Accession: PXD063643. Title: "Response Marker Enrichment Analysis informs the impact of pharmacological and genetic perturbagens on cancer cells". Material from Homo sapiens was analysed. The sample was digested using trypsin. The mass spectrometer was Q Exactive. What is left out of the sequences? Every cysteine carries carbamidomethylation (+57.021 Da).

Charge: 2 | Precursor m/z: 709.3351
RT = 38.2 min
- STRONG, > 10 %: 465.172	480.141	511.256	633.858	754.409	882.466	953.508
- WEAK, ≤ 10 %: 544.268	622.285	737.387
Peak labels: y4 465.172 | b7 754.409 | b8 +Q 882.466 | b9 +A 953.508 | y12-H2O 2+ 622.285 | b7-NH3 737.387
Plausible peptides:
- RKPPAM(ox)GQAPPAT(ph) - 0.65